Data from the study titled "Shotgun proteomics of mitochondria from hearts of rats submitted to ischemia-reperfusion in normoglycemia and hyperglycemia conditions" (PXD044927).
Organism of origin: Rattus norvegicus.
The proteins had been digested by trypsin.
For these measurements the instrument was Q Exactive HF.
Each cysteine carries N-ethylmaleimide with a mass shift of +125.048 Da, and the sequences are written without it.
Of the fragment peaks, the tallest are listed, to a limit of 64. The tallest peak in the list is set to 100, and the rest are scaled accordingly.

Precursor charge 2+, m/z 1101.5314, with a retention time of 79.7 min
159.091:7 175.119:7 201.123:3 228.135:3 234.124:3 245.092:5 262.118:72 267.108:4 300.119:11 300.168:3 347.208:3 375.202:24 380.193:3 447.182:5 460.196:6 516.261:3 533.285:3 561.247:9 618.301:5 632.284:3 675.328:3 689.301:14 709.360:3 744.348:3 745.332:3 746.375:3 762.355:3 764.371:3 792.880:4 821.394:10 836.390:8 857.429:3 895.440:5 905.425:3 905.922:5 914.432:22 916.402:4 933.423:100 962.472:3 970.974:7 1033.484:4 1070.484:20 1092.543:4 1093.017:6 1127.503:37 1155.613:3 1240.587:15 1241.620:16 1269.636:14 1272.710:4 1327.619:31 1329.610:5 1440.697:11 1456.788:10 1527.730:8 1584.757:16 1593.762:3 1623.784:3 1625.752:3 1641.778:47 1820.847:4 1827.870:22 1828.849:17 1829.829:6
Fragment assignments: 175.12 (y1) | 460.20 (y3) | 561.25 (y4) | 632.28 (y5) | 689.30 (y6) | 933.42 (y8) | 1070.48 (y9) | 1127.50 (y10) | 1240.59 (y11) | 1327.62 (y12) | 1440.70 (y13) | 1527.73 (y14) | 764.37 (y14^2) | 1584.76 (y15) | 792.88 (y15^2) | 1641.78 (y16) | 821.39 (y16^2) | 1827.87 (y17) | 914.43 (y17^2) | 970.97 (y18^2) | 262.12 (b2) | 375.20 (b3) | 618.30 (b5) | 675.33 (b6) | 762.36 (b7) | 962.47 (b9) | 1269.64 (b12) | 916.40 (y8-17) | 905.43 (y17-18^2) | 905.92 (y17-17^2) | 245.09 (b2-17) | 744.35 (b7-18) | 745.33 (b7-17) | 857.43 (b8-18) | 234.12 (a2) | 347.21 (a3) | 1093.02 (parent-17^2) | 201.12 (internal-SL) | 228.14 (internal-NI) | 300.17 (internal-IW) | 159.09 (W immonium)
Assignment: FNIWGGSLSLGHPFGATGCR, 0.99
Mods: only the fixed ones
Bond coverage: 16 of 19
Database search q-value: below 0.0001
Protein: Trifunctional enzyme subunit beta, mitochondrial (Hadhb, Q60587)
Protein's organism: Rattus norvegicus
Precursor neutral mass: 2201.048 Da